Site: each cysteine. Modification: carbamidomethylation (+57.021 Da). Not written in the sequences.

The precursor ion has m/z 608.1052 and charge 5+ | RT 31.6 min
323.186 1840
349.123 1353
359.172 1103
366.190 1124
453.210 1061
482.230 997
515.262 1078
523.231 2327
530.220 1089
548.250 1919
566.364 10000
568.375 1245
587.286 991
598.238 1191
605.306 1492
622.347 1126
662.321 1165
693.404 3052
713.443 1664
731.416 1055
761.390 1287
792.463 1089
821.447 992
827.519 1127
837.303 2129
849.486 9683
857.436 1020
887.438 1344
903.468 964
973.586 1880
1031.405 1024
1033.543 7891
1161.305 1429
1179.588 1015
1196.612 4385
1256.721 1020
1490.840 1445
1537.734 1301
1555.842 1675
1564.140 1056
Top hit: KCCVECPPCPAPPVAGPSVFLFPPKPK
Confidence in the match: uncertain, 60%
Alternatives: something else [uncertain, 40%]
Measured neutral mass: 3035.490 Da
Ions assigned:
566.364,y5
523.231,internal-PPCPA
837.303,b6
973.586,y8
713.443,y6
530.220,b4-H2O
1031.405,b8
1256.721,y11

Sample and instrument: Sample species: Homo sapiens. The digest was prepared with trypsin. Acquisition instrument: maXis.